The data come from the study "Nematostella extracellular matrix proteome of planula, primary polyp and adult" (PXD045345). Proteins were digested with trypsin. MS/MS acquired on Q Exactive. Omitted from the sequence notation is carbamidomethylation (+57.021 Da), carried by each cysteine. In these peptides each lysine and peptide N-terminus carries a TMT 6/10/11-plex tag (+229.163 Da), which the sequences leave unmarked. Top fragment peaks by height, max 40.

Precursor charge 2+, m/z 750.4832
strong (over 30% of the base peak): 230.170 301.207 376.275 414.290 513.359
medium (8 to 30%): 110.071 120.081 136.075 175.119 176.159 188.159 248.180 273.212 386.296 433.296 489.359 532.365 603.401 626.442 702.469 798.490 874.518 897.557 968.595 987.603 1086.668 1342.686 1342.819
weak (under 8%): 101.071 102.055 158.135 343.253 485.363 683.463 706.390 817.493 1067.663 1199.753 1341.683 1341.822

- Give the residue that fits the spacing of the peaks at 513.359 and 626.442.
  The spacing of 113.083 matches leucine or isoleucine (L/I), whose residue mass is 113.084.

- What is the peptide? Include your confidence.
  AIVLGDVAVGK (confidence 99%)

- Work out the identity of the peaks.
  230.170 cleaved tag | 273.212 a1 | 301.207 b1 | 376.275 y1 | 386.296 a2 | 414.290 b2 | 433.296 y2 | 485.363 a3 | 513.359 b3 | 532.365 y3 | 603.401 y4 | 626.442 b4 | 683.463 b5 | 702.469 y5 | 798.490 b6 | 817.493 y6 | 874.518 y7 | 897.557 b7 | 968.595 b8 | 987.603 y8 | 1067.663 b9 | 1086.668 y9 | 1199.753 y10

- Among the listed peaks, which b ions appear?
  b1, b2, b3, b4, b5, b6, b7, b8 and b9.

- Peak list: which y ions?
  y1, y2, y3, y4, y5, y6, y7, y8, y9 and y10.

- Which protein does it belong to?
  Ras-related protein Rab-36 (NEMVEDRAFT_v1g96019, A7RWL5), residues 36 to 46 (shared; other genes: 1).